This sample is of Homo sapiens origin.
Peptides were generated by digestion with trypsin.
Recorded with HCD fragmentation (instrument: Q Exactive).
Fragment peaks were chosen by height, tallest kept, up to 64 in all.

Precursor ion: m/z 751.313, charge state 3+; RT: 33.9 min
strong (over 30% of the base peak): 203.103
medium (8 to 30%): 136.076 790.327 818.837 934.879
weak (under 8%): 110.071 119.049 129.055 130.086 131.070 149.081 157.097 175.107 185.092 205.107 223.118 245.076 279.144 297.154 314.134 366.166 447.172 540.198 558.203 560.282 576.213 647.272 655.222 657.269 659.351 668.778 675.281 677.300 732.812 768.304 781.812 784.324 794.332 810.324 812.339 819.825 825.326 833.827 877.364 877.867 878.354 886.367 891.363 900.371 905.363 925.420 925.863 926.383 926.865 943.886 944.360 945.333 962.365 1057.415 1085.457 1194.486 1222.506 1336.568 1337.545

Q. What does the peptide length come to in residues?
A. 19 residues long.

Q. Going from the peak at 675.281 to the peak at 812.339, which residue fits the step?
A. The observed gap, 137.058, agrees with the residue mass of histidine (H), 137.059.

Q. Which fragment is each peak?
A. 110.071: imm(H); 136.076: imm(Y); 175.107: a2+; 185.092: b2-H2O+; 203.103: b2+; 245.076: ED internal; 314.134: b3-H2O+; 366.166: y3+; 447.172: b4+; 540.198: C(+57.02)HNQ internal; 558.203: b5-H2O+; 576.213: b5+; 657.269: b6-H2O+; 668.778: b11++; 675.281: b6+; 732.812: b12++; 781.812: b13-NH3++; 790.327: b13++; 794.332: b7-H2O+; 810.324: b14-NH3++; 812.339: b7+; 818.837: b14++; 891.363: b15-H2O++; 900.371: b15++; 925.420: b8+; 934.879: b16-H2O++; 943.886: b16++; 1085.457: b9+; 1222.506: b10+; 1336.568: b11+

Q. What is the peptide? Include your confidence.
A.
* TTEDEVHIC(+57.02)HNQDGYSYPS: 99%

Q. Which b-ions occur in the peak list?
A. b2, b4, b5, b6, b7, b8, b9, b10, b11, b12, b13, b14, b15 and b16.

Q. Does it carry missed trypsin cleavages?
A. Missed cleavages: none.